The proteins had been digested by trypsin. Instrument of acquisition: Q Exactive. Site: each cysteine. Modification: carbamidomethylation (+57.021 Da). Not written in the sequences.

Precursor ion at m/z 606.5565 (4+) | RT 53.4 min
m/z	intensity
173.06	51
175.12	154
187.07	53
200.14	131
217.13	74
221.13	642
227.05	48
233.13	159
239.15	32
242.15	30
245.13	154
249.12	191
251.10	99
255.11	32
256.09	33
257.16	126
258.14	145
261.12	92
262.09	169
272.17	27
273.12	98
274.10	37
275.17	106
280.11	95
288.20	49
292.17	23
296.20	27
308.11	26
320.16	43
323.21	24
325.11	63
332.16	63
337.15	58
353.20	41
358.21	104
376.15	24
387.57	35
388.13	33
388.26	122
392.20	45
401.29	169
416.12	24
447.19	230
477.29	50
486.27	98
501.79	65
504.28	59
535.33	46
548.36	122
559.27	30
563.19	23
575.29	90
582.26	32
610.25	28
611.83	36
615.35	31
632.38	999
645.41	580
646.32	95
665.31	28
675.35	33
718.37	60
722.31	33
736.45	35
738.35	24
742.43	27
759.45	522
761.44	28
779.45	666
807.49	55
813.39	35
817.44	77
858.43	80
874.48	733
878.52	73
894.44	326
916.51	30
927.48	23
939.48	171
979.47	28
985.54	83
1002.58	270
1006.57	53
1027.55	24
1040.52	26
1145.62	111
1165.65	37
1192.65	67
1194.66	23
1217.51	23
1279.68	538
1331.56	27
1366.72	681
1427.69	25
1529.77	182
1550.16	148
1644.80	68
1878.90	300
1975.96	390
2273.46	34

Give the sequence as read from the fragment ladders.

With m/z 606.5565 and charge 4+, the precursor has a neutral mass of 2422.197 Da.

From a start of water plus a proton (19.018), the y ions read from the C-terminal end:
y1 175.12: +156.10 = R
y2 288.20: +113.08 = L/I
y3 401.29: +113.09 = L/I
y4 548.36: +147.07 = F
y5 645.41: +97.05 = P
y6 759.45: +114.04 = N
y7 874.48: +115.03 = D
y8 1002.58: +128.10 = K
y9 1165.65: +163.07 = Y
y ion 1279.68: +114.03 = possibly N, or G + G
y ion 1366.72: +87.04 = S
y ion 1529.77: +163.05 = Y
y ion 1644.80: +115.03 = D
y ion 1878.90: +234.10 = a gap that fits A + Y, or F + S, or H + P (order open)
y ion 1975.96: +97.06 = P
From: last y ion; to: whole peptide (MH+); difference: 447.24 = unidentified residues

b-ion series, N-terminus onward, starting at 1.007 (a proton):
b2 249.12: +248.11 = a gap that fits F + T (order open)
b3 320.16: +71.04 = A
b ion 894.44: +574.28 = unidentified residues

Joining the ladders at b 320.16 and y 1975.96: 128.09 = K

Partial sequence: [248.11 Da]AKP[234.10 Da]DYS[114.03 Da]YKDNPFLLR. L stands for leucine or isoleucine, which have the same mass.

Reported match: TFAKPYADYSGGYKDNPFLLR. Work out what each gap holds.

Gap 248.11 -> TF (248.116)
Gap 234.10 -> YA (234.100)
Gap 114.03 -> GG (114.043)
Peptide mass: 2422.196 Da (calculated).

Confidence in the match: 99%
Fragment annotation: 175.12 = y1, 288.20 = y2, 401.29 = y3, 548.36 = y4, 645.41 = y5, 323.21 = y5²⁺, 759.45 = y6, 874.48 = y7, 1002.58 = y8, 501.79 = y8²⁺, 1165.65 = y9, 611.83 = y10²⁺, 1279.68 = y11, 1366.72 = y12, 1529.77 = y13, 1644.80 = y14, 858.43 = y15²⁺, 1878.90 = y16, 1975.96 = y17, 249.12 = b2, 320.16 = b3, 894.44 = b8, 742.43 = y6-NH3, 985.54 = y8-NH3, 979.47 = y17-H2O²⁺, 221.13 = a2, 292.17 = a3, 187.07 = int(AD), 200.14 = int(AK), 217.13 = int(PF-CO), 233.13 = int(PY-CO), 245.13 = int(PF), 251.10 = int(YS), 261.12 = int(PY), 332.16 = int(PYA), 358.21 = int(PFL), 447.19 = int(PYAD), 610.25 = int(PYADY)
Probably co-isolated: TCVTLVTQVVVDKNDK (3+), giving 262.09 = b2, 504.28 = y4, 575.29 = b5, 718.37 = y6, 817.44 = y7, 916.51 = y8, 1145.62 = y10